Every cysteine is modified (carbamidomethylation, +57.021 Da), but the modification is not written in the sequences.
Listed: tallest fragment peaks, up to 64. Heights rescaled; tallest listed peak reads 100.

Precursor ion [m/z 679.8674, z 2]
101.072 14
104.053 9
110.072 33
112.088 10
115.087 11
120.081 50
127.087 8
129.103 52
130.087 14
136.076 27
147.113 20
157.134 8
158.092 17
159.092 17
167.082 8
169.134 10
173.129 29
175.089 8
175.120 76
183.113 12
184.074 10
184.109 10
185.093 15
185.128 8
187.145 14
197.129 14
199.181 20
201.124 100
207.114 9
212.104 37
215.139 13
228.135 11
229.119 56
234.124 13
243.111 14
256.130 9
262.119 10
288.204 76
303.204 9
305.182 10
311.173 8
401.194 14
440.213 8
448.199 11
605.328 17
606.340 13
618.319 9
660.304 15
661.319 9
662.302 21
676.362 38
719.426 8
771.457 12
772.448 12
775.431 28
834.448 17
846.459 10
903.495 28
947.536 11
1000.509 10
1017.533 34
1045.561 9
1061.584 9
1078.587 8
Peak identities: y1 +R 175.120, y2 +L 288.204, y5 +TTD 605.328, y6 +A 676.362, y7 +V 775.431, y8 +A 846.459, y9 +G 903.495, y10 +N 1017.533, b2 +DL 229.119, y1-17 158.092, y10-17 1000.509, a2 201.124, internal GAV 228.135, internal NGA 243.111, Imm-R-17 112.088
First choice: DLLNGAVATTDLR
Conf.: 0.99
Molecular formula: C57H99N17O21; Monoisotopic mass: 1357.7201 Da; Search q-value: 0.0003; Protein: Wdr1p (NCU00650, Q7SI02); Neutral mass: 1357.720 Da; Residues whose order the peaks leave open: D1-L2, T9-D11

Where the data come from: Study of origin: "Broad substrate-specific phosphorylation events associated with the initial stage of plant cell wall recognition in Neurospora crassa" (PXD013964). Organism of origin: Neurospora crassa. Recorded for this sample: strain: FGSC 2489; genotype: wild type; medium: Vogel's salts, pre-grown on 2% sucrose; treatment: D-xylose; dose: 2 mM; time: 2 minute. Protease for the digest: trypsin. Source instrument: Q Exactive.